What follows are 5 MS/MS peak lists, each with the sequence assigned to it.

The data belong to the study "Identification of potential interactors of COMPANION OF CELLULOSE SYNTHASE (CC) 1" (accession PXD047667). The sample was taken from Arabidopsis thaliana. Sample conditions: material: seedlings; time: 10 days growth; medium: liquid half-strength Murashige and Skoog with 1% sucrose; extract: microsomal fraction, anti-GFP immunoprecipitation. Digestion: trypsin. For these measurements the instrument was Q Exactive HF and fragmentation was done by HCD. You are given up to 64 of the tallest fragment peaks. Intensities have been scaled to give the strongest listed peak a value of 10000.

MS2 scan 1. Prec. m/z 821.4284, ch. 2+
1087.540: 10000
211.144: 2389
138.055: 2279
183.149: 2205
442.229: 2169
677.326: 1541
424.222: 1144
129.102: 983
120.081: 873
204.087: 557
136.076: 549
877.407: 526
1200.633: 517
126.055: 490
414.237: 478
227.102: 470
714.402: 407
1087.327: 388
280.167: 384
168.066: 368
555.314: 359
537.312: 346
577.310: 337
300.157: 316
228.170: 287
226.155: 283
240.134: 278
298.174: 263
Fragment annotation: 677.326 = y5, 877.407 = y7 +AE, 1087.540 = y9 +PL, 1200.633 = y10 +I, 442.229 = b5, 555.314 = b6 +I, 227.102 = y2-H2O, 424.222 = b5-H2O, 414.237 = a5, 183.149 = internal-PL-CO, 211.144 = internal-PL, 280.167 = internal-SPL-H2O, 298.174 = internal-SPL, 120.081 = immonium F
Putative peptide: SGSPLIPLAEFREPE
Conf.: 0.90
Precursor mass error: +0.8 ppm

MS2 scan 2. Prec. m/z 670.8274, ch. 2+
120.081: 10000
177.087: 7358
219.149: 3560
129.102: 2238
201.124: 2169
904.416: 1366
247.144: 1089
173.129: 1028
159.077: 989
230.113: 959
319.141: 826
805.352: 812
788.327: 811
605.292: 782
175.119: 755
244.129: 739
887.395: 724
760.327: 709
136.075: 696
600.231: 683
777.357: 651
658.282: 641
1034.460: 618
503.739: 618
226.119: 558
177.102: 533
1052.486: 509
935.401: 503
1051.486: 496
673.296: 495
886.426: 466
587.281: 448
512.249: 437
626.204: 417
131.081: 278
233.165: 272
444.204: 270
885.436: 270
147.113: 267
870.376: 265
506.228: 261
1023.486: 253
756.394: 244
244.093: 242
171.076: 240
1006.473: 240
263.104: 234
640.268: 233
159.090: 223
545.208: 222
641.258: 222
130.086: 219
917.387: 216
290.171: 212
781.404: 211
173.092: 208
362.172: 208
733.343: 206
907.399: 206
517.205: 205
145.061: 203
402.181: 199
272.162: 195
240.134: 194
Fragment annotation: 177.087 = y2 +SA, 290.171 = y3 +I, 247.144 = b2 +VF, 362.172 = b3 +D, 605.292 = b5 +KD, 904.416 = b8 +QNG, 1051.486 = b9 +F, 159.077 = y2-H2O, 272.162 = y3-H2O, 587.281 = b5-H2O, 887.395 = b8-NH3, 1034.460 = b9-NH3, 219.149 = a2, 1023.486 = a9, 173.129 = internal-IS-CO, 201.124 = internal-IS, 244.093 = internal-DQ, 244.129 = internal-DK, 263.104 = internal-FD, 319.141 = internal-NGF, 506.228 = internal-FDKD, 120.081 = immonium F, 1052.486 = b9+i
Putative peptide: VFDKDQNGFISA
Conf.: 0.99
Precursor mass error: -0.4 ppm

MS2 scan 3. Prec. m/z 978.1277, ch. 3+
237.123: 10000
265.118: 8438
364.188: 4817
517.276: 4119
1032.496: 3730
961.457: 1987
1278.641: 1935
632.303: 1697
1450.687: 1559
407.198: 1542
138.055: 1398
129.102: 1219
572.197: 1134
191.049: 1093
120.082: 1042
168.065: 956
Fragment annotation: 517.276 = y5, 632.303 = y6 +D, 961.457 = y9 +TDL, 1032.496 = y10 +A, 1278.641 = y12 +FV, 1450.687 = y14 +GD, 265.118 = b2 +TY, 364.188 = b3 +V, 237.123 = a2, 120.082 = immonium F
Putative peptide: TYVVTGNM[+15.9949]GSNDKVGDFVATDLDTGRPS
Conf.: 0.90
Precursor mass error: +1.9 ppm

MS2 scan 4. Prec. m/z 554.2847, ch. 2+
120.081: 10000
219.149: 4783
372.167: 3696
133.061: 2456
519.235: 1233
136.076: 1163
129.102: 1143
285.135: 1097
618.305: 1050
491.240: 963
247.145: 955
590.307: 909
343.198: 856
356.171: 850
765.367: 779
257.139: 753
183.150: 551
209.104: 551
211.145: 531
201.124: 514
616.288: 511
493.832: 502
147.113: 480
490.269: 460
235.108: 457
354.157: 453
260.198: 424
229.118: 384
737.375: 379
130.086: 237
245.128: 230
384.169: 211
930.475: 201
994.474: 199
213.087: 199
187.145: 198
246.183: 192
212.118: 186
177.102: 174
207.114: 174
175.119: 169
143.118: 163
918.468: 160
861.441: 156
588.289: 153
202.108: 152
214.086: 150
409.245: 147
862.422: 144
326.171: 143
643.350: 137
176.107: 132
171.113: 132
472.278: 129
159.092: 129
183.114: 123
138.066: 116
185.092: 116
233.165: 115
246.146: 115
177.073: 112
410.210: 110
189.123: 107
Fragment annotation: 133.061 = y1 +N, 246.146 = y2 +I, 343.198 = y3 +P, 490.269 = y4 +F, 861.441 = y7 +YAH, 247.145 = b2 +FV, 410.210 = b3 +Y, 618.305 = b5 +AH, 765.367 = b6 +F, 862.422 = b7 +P, 229.118 = y2-NH3, 326.171 = y3-NH3, 219.149 = a2, 590.307 = a5, 737.375 = a6, 183.150 = internal-PI-CO, 207.114 = internal-YA-CO, 209.104 = internal-AH, 211.145 = internal-PI, 235.108 = internal-YA, 245.128 = internal-FP, 257.139 = internal-HF-CO, 285.135 = internal-HF, 356.171 = internal-AHF, 372.167 = internal-YAH, 519.235 = internal-YAHF, 120.081 = immonium F, 136.076 = immonium Y
Putative peptide: FVYAHFPIN
Conf.: 0.98
Precursor mass error: -0.1 ppm

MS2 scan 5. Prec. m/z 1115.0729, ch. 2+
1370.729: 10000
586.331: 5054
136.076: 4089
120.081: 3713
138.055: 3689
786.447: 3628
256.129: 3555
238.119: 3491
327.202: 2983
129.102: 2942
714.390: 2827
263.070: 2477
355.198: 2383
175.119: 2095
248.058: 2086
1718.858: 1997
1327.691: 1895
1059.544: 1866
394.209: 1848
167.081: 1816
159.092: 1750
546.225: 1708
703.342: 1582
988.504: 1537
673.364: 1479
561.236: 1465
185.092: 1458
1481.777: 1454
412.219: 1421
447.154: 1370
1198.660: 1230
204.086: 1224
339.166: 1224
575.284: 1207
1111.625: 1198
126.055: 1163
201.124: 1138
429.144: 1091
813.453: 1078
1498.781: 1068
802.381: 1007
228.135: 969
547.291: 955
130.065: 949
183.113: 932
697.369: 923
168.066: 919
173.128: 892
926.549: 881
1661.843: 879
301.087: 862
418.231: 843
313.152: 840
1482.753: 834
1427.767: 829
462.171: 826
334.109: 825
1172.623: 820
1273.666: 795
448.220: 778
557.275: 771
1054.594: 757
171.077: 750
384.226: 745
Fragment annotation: 175.119 = y1 +R, 673.364 = y6, 786.447 = y7 +L, 988.504 = y9 +SD, 1059.544 = y10 +A, 1172.623 = y11 +L, 1273.666 = y12 +T, 1370.729 = y13 +P, 1498.781 = y14 +Q, 1661.843 = y15 +Y, 1718.858 = y16 +G, 412.219 = b4, 1481.777 = y14-NH3, 394.209 = b4-H2O, 129.102 = a1, 384.226 = a4, 228.135 = internal-AVG, 238.119 = internal-PSA-H2O, 256.129 = internal-PSA, 355.198 = internal-PSAV, 448.220 = internal-VGYQ, 575.284 = internal-PSAVGY, 136.076 = immonium Y
Putative peptide: [+43.0058]-IPSAVGYQPTLASDLGALQER
Conf.: 0.85
Runners-up: another sequence or form, probability 0.15
Precursor mass error: -5.6 ppm